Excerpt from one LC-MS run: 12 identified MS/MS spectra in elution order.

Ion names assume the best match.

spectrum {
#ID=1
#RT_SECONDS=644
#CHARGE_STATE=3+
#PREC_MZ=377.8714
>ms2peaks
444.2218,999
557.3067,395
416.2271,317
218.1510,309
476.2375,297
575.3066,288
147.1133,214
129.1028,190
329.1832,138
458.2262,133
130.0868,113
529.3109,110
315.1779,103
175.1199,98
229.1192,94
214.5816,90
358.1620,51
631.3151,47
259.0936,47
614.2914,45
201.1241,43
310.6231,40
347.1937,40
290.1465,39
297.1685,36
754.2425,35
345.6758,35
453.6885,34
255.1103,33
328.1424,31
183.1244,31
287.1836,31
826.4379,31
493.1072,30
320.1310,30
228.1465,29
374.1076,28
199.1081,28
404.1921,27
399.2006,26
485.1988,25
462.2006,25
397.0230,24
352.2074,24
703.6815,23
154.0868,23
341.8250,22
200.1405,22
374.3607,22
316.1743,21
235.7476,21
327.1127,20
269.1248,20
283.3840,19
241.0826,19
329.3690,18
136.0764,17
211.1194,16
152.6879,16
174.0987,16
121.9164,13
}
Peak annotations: 147.1133 y1, 218.1510 y2, 347.1937 y3, 174.0987 y3^2+, 476.2375 y4, 575.3066 y5, 228.1465 b2, 315.1779 b3, 444.2218 b4, 557.3067 b5, 129.1028 y1-H2O, 130.0868 y1-NH3, 200.1405 y2-H2O, 201.1241 y2-NH3, 329.1832 y3-H2O, 458.2262 y4-H2O, 211.1194 b2-NH3, 297.1685 b3-H2O, 287.1836 a3, 416.2271 a4, 529.3109 a5, 229.1192 internal VE, 241.0826 internal EE-H2O, 259.0936 internal EE, 358.1620 internal VEE
Peptide: RASEIVEEAK
Match probability: 0.99
Lower-ranked matches: -
Elemental formula: C47H82N14O18
Mass error: -0.7 ppm
Explained intensity: 78%
Cleavages seen: 8 of 9
Protein match: ATP synthase subunit b (atpF, A0A2K8UG84)
Residues: 82-91

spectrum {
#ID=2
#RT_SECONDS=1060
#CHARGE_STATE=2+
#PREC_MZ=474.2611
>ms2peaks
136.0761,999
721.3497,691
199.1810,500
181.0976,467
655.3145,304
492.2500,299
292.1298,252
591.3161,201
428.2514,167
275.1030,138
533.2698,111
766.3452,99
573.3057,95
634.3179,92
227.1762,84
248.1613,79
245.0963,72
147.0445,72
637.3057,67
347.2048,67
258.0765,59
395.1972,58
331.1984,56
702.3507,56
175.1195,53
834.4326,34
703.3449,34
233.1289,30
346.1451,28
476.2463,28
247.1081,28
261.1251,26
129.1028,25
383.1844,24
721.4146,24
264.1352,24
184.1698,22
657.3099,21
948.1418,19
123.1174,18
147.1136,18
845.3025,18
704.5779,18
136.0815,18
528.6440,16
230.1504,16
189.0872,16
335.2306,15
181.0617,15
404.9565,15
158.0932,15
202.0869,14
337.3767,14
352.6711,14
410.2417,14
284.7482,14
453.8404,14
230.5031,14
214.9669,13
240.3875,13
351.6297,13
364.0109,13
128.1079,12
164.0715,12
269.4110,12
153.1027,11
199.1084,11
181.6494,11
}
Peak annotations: 175.1195 y1, 347.2048 y3, 476.2463 y4, 533.2698 y5, 634.3179 y6, 721.3497 y7, 834.4326 y8, 227.1762 b2, 158.0932 y1-NH3, 703.3449 y7-H2O, 199.1810 a2
Peptide: LISTGEATR
Match probability: 0.99
Lower-ranked matches: -
Elemental formula: C39H70N12O15
Mass error: -0.8 ppm
Explained intensity: 29%
Cleavages seen: 7 of 8
Protein match: Hydrogenase expression protein HupH (THSYN_28115, A0A2K8UFU7)
Residues: 36-44

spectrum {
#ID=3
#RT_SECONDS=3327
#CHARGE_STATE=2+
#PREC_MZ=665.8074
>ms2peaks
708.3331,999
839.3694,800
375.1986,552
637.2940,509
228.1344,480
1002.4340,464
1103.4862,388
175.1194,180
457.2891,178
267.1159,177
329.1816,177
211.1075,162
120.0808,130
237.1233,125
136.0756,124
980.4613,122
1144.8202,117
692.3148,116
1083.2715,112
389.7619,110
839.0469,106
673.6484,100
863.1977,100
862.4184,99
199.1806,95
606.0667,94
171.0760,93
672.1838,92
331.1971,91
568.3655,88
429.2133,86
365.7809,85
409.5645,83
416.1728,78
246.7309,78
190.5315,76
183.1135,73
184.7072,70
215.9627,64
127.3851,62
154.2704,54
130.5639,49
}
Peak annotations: 175.1194 y1, 375.1986 y3, 637.2940 y5, 708.3331 y6, 839.3694 y7, 1002.4340 y8, 1103.4862 y9, 228.1344 b2, 329.1816 b3, 211.1075 b2-NH3, 120.0808 Imm-F, 136.0756 Imm-Y
Peptide: LNTYMAFDAER
Match probability: 0.99
Lower-ranked matches: -
Elemental formula: C58H87N15O19S
Mass error: -1.6 ppm
Explained intensity: 63%
Cleavages seen: 7 of 10
Protein match: NYN domain-containing protein (THSYN_27910, A0A2K8UFL8)
Residues: 43-53

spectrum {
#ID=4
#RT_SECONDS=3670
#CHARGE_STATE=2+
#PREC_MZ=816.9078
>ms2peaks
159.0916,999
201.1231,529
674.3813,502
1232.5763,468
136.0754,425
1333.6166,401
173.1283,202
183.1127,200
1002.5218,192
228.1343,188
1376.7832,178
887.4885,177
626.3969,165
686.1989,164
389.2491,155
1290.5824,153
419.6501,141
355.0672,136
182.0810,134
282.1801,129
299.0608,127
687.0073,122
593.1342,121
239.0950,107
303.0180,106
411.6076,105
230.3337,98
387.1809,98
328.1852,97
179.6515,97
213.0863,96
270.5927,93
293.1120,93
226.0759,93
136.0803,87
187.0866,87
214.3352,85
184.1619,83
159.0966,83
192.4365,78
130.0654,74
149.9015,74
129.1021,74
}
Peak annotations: 389.2491 y3, 674.3813 y6, 887.4885 y9, 1002.5218 y10, 1232.5763 y12, 1333.6166 y13, 201.1231 b2, 183.1127 b2-H2O, 282.1801 b3-H2O, 173.1283 a2
Peptide: VTVTDDDGGVGLDTLR
Match probability: 0.90
Lower-ranked matches: -
Elemental formula: C67H113N19O28
Mass error: +0.5 ppm
Explained intensity: 38%
Cleavages seen: 7 of 15
Protein match: PKD domain-containing protein (THSYN_14975, A0A2K8U981)
Residues: 3399-3414

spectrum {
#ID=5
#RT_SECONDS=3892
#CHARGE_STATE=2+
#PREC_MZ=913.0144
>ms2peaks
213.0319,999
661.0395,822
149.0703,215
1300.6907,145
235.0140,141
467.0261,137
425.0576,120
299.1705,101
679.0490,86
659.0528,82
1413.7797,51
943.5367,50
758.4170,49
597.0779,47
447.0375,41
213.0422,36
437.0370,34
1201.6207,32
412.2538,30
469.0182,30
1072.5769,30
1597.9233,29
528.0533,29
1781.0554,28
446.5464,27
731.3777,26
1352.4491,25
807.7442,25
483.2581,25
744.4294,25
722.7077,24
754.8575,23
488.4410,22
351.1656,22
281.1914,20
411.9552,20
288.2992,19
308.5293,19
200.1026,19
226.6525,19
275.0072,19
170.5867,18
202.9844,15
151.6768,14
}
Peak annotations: 758.4170 y6, 943.5367 y8, 1072.5769 y9, 1201.6207 y10, 1300.6907 y11, 1413.7797 y12, 299.1705 b3, 412.2538 b4
Peptide: VAQLIVEEGKPELMLR
Match probability: 0.90
Lower-ranked matches: -
Elemental formula: C81H141N21O24S
Mass error: -2.0 ppm
Explained intensity: 13%
Cleavages seen: 7 of 15
Protein match: Iron-sulfur cluster insertion protein ErpA (erpA, A0A2K8U3M3)
Residues: 21-36

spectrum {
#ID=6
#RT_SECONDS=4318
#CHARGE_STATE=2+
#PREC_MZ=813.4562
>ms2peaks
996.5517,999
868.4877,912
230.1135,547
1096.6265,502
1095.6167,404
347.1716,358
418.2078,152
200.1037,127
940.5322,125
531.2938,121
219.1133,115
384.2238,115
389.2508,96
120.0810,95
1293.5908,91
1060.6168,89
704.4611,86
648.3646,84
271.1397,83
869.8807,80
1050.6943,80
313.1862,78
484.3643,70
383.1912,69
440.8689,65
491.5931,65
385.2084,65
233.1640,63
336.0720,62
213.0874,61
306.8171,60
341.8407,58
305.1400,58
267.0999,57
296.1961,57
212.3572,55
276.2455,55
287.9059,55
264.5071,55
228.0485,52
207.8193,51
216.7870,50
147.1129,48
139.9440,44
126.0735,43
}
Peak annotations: 389.2508 y3, 868.4877 y8, 996.5517 y10, 1095.6167 y11, 219.1133 b2, 347.1716 b3, 418.2078 b4, 531.2938 b5, 200.1037 internal AQ, 271.1397 internal AQA, 313.1862 internal QAL, 383.1912 internal APVD, 384.2238 internal AQAL, 120.0810 Imm-F, 1096.6265 y11 13C
Peptide: FAQALVGAPAPVDLTR
Match probability: 0.90
Lower-ranked matches: -
Elemental formula: C74H120N20O21
Mass error: +2.6 ppm
Explained intensity: 63%
Cleavages seen: 7 of 15
Protein match: Thioredoxin (THSYN_08495, A0A2K8U5X0)
Residues: 195-210

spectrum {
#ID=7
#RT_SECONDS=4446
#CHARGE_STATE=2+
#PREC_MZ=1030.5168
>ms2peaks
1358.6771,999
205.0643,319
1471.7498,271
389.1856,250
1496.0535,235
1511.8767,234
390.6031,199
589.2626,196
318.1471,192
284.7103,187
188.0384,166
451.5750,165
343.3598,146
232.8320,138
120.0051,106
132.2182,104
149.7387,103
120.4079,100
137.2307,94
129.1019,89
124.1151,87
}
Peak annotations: 1358.6771 y12, 1471.7498 y13, 205.0643 b2, 318.1471 b3, 389.1856 b4, 589.2626 b6, 129.1019 y1-H2O
Peptide: GM(+15.99)LAAELGLNEEQDVVEVK
Match probability: 0.90
Lower-ranked matches: -
Elemental formula: C87H146N22O33S
Mass error: +2.3 ppm
Explained intensity: 53%
Cleavages seen: 5 of 18
Protein match: Polyphosphate kinase (ppk, A0A2K8UET6)
Residues: 301-319

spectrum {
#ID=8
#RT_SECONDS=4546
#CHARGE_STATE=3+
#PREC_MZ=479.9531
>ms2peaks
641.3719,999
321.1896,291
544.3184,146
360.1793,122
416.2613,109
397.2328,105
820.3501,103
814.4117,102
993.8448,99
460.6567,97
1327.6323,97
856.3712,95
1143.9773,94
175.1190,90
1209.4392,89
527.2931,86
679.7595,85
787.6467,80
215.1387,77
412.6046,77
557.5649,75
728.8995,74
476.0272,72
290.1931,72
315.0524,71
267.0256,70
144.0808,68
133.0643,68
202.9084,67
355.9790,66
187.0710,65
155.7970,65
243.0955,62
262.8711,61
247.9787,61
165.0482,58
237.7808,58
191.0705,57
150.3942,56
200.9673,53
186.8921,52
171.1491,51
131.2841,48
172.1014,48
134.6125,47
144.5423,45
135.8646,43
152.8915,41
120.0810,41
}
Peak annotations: 175.1190 y1, 416.2613 y4, 544.3184 y5, 641.3719 y6, 321.1896 y6^2+, 527.2931 y5-NH3
Peptide: LGIGETLIPQGALR
Match probability: 0.90
Lower-ranked matches: -
Elemental formula: C64H112N18O19
Mass error: +1.6 ppm
Explained intensity: 36%
Cleavages seen: 4 of 13
Protein match: Pyridine nucleotide-disulfide oxidoreductase (THSYN_19115, A0A2K8UCQ2)
Residues: 499-512

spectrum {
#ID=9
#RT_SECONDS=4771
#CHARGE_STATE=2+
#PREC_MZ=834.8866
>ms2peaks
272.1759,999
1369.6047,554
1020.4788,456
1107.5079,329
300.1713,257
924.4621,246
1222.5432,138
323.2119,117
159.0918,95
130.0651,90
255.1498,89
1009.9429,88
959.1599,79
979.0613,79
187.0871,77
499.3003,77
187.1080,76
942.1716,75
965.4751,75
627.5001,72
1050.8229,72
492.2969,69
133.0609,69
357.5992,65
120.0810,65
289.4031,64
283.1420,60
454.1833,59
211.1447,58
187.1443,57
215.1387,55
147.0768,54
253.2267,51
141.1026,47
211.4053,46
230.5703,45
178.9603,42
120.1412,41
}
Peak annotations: 1020.4788 y9, 1107.5079 y10, 1222.5432 y11, 1369.6047 y12, 300.1713 b2, 272.1759 a2, 120.0810 Imm-F, 159.0918 Imm-W
Peptide: WIFDSPDQAGETFR
Match probability: 0.90
Lower-ranked matches: -
Elemental formula: C76H105N19O24
Mass error: +0.4 ppm
Explained intensity: 57%
Cleavages seen: 4 of 13
Protein match: Poly(3-hydroxyalkanoate) polymerase subunit PhaC (THSYN_06910, A0A2K8U579)
Residues: 247-260

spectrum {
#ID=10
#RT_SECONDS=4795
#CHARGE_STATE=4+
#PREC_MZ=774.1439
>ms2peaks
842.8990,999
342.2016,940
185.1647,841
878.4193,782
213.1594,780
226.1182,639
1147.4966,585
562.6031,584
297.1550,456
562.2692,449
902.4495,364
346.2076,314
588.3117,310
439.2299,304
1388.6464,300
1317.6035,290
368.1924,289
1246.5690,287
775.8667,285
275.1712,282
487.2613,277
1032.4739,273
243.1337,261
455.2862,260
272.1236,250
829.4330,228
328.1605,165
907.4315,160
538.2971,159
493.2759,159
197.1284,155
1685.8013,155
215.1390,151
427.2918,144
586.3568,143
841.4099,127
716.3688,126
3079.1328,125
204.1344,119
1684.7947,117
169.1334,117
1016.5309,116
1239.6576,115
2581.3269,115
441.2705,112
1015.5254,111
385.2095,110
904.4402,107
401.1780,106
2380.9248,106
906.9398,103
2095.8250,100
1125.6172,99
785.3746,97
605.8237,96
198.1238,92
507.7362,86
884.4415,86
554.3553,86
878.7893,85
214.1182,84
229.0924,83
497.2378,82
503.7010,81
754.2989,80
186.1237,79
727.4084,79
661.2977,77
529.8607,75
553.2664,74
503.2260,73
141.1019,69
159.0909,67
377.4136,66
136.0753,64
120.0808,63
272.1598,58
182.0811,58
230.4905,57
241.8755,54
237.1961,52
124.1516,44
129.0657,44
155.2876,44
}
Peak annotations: 204.1344 y2, 275.1712 y3, 346.2076 y4, 493.2759 y5, 1032.4739 y10, 1147.4966 y11, 1246.5690 y12, 1317.6035 y13, 1388.6464 y14, 1684.7947 y17, 842.8990 y17^2+, 562.2692 y17^3+, 878.4193 y18^2+, 213.1594 b2, 342.2016 b3, 455.2862 b4, 554.3553 b5, 1125.6172 b11, 1239.6576 b12, 186.1237 y2-H2O, 507.7362 y10-H2O^2+, 785.3746 y16-H2O^2+, 185.1647 a2, 427.2918 a4, 129.0657 internal AG, 197.1284 internal IT-H2O, 198.1238 internal PQ-CO, 214.1182 internal NV, 215.1390 internal IT, 226.1182 internal PQ, 229.0924 internal NN, 243.1337 internal LE, 272.1236 internal VGD, 297.1550 internal APQ, 328.1605 internal NNV, 368.1924 internal APQA, 385.2095 internal IVGD, 401.1780 internal TANN, 439.2299 internal PQAAA, 538.2971 internal PQAAAV, 120.0808 Imm-F, 562.6031 y17^3+ 13C, 1685.8013 y17 13C
Peptide: VLEIVGDITANNVAPQAAAVDEEGSHFAAGK
Match probability: 0.99
Lower-ranked matches: -
Elemental formula: C134H213N37O47
Mass error: +1.6 ppm
Explained intensity: 73%
Cleavages seen: 17 of 30
Protein match: Acyl-CoA dehydrogenase (THSYN_13025, A0A2K8U870)
Residues: 54-84

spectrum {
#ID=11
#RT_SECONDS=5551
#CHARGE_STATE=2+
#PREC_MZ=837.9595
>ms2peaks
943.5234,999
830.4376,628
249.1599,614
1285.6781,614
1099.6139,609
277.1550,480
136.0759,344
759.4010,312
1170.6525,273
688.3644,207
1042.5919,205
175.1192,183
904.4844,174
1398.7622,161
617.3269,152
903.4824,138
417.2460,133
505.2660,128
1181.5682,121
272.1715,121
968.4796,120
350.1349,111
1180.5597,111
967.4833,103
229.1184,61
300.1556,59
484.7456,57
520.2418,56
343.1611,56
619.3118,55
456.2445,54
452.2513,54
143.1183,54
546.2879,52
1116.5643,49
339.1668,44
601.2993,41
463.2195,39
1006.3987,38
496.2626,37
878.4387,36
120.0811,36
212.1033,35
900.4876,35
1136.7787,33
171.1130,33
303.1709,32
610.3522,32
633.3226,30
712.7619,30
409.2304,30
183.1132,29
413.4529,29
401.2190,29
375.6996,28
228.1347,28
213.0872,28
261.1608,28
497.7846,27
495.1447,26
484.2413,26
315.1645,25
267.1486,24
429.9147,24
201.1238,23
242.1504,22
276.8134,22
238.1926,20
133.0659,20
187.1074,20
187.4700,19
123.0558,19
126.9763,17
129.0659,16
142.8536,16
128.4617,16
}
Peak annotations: 175.1192 y1, 417.2460 y3, 546.2879 y4, 617.3269 y5, 688.3644 y6, 759.4010 y7, 830.4376 y8, 943.5234 y9, 1042.5919 y10, 1099.6139 y11, 1170.6525 y12, 1285.6781 y13, 1398.7622 y14, 277.1550 b2, 505.2660 b4, 633.3226 b6, 249.1599 a2, 129.0659 internal AG, 201.1238 internal ID-CO, 228.1347 internal AGV, 229.1184 internal ID, 300.1556 internal IDA, 343.1611 internal DAGV, 136.0759 Imm-Y
Peptide: YLIDAGVLAAAAEIER
Match probability: 0.99
Lower-ranked matches: -
Elemental formula: C75H123N19O24
Mass error: +3.3 ppm
Explained intensity: 72%
Cleavages seen: 13 of 15
Protein match: Uncharacterized protein (THSYN_24200, A0A2K8UDU0)
Residues: 121-136

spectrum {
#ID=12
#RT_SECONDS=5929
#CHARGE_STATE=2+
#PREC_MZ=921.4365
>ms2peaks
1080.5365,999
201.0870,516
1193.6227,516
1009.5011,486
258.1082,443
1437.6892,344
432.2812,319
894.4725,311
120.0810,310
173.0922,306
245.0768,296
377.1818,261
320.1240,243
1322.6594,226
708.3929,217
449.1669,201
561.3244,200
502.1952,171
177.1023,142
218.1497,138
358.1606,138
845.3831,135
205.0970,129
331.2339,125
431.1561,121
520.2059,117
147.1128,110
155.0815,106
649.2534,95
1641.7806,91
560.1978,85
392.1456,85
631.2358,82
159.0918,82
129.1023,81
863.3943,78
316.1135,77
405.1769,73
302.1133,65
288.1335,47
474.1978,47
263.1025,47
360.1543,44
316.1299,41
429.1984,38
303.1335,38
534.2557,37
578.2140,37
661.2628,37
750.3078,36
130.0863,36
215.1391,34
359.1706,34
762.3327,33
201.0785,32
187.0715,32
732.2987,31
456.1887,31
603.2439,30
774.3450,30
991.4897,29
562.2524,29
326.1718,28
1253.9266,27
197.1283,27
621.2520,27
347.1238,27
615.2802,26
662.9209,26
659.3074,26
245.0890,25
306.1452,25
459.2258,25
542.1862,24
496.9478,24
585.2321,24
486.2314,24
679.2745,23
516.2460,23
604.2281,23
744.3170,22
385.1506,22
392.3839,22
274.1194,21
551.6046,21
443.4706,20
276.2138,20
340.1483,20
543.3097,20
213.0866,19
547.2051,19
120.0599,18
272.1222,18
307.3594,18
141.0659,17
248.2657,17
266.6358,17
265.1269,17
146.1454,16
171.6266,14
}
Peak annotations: 147.1128 y1, 218.1497 y2, 331.2339 y3, 432.2812 y4, 561.3244 y5, 708.3929 y6, 894.4725 y7, 1009.5011 y8, 1080.5365 y9, 1193.6227 y10, 1322.6594 y11, 1437.6892 y12, 1641.7806 y14, 201.0870 b2, 258.1082 b3, 405.1769 b4, 520.2059 b5, 762.3327 b7, 129.1023 y1-H2O, 130.0863 y1-NH3, 543.3097 y5-H2O, 991.4897 y8-H2O, 502.1952 b5-H2O, 631.2358 b6-H2O, 744.3170 b7-H2O, 173.0922 a2, 377.1818 a4, 177.1023 internal GF-CO, 187.0715 internal EG, 197.1283 internal TL-H2O, 205.0970 internal GF, 215.1391 internal TL, 245.0768 internal DE, 263.1025 internal FD, 274.1194 internal DW-CO, 302.1133 internal DW, 320.1240 internal GFD, 340.1483 internal DEI-H2O, 358.1606 internal DEI, 392.1456 internal FDE, 429.1984 internal DEIA, 449.1669 internal EGFD, 486.2314 internal IADW, 120.0810 Imm-F, 159.0918 Imm-W
Peptide: AEGFDEIADWFETLAK
Match probability: 0.99
Lower-ranked matches: -
Elemental formula: C85H120N18O28
Mass error: +3.5 ppm
Explained intensity: 81%
Cleavages seen: 14 of 15
Protein match: Rubrerythrin (THSYN_25760, A0A2K8UEJ1)
Residues: 106-121

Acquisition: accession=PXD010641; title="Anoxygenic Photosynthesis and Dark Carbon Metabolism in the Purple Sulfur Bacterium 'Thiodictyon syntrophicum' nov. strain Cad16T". Sample from Candidatus Thiodictyon syntrophicum str. Cad16. Purple sulfur bacterium str. Cad16T cultures were incubated in dialysis bags in the Lake Cadagno chemocline for three months. Samples were taken during day (light) and night (dark) to compare the proteome by label-free quantitative proteomics. Sample details: strain: Cad16T; genome: GCA_002813775.1; material: cells from in situ dialysis bag culture; medium: autotrophic Pfennig's medium II; setting: Lake Cadagno chemocline, in situ. Digestion of the proteins employed trypsin. MS instrument: Q Exactive | fragmentation: HCD.